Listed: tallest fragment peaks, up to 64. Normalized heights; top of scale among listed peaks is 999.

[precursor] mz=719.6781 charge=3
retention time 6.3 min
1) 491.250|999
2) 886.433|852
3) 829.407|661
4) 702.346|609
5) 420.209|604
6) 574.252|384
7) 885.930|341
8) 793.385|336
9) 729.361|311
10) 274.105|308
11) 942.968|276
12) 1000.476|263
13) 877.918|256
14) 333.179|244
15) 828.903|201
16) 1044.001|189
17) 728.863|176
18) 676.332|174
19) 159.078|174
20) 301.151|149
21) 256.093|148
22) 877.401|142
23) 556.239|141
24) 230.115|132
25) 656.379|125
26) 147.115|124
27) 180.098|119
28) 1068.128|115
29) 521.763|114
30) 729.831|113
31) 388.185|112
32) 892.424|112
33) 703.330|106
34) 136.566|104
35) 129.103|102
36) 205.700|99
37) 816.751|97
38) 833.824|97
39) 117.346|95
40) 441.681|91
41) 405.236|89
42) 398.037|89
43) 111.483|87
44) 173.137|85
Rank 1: ASDLNAENSGRPPEDRETAK
Estimated probability: 0.90
Mods: none
Elemental formula: C86H141N29O36
Monoisotopic mass: 2156.0094 Da
Measured neutral mass: 2156.012 Da
Order not shown by the fragments: A1-S2, N8-R11, P12-A19
Marked peaks: 147.115 y1, 521.763 y9²⁺, 728.863 y13²⁺, 793.385 y14²⁺, 828.903 y15²⁺, 885.930 y16²⁺, 159.078 b2, 274.105 b3, 129.103 y1-H2O, 702.346 y6-NH3, 877.401 y16-NH3²⁺, 256.093 b3-H2O

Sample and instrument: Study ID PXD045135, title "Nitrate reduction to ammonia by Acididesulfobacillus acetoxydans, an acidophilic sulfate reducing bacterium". The sample under study is from Acididesulfobacillus acetoxydans. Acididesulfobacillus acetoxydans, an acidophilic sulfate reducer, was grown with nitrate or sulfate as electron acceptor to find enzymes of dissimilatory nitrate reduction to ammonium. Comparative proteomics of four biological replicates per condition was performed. Sample details: strain: DSM 29876; material: cells; medium: anoxic basal medium with glycerol and yeast extract; time: mid-exponential phase; treatment: sulfate as electron acceptor (20 mM sulfate). The proteins had been digested by trypsin. Spectra were recorded on Orbitrap Exploris 480 using HCD fragmentation.